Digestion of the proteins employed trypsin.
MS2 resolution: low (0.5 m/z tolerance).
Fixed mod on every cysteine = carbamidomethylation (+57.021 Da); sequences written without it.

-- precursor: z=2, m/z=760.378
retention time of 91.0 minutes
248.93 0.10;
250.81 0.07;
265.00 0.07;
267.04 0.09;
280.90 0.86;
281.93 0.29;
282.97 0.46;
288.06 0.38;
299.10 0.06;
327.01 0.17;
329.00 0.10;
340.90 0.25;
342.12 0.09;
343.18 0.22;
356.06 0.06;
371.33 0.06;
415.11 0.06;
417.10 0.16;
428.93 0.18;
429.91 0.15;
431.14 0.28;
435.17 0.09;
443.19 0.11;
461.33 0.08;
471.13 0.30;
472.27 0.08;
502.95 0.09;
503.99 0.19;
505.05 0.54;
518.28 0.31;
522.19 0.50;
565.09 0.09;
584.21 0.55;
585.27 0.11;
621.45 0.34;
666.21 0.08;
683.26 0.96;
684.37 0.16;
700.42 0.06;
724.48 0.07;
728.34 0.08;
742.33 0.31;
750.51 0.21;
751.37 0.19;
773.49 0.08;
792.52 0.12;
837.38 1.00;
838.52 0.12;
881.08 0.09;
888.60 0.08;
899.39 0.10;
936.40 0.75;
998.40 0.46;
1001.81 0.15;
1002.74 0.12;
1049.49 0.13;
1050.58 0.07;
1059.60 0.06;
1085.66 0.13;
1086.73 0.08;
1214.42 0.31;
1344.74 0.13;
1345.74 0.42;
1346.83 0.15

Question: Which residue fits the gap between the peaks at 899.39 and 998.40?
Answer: The interval measures 99.01 and matches valine (V), residue mass 99.07.

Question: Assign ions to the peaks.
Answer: 288.06 y2, 435.17 y3, 522.19 y4, 621.45 y5, 837.38 y7, 936.40 y8, 1049.49 y9, 471.13 b4, 584.21 b5, 683.26 b6, 899.39 b8, 998.40 b9, 417.10 y3-H2O, 340.90 b3-NH3, 666.21 b6-NH3, 1214.42 b11-H2O, 443.19 a4, 472.27 b4 13C, 585.27 b5 13C, 684.37 b6 13C, 838.52 y7 13C, 1050.58 y9 13C

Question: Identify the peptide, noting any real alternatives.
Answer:
- (-17.03)-QMDIIVSEVSM(+15.99)IR (prob. 99%)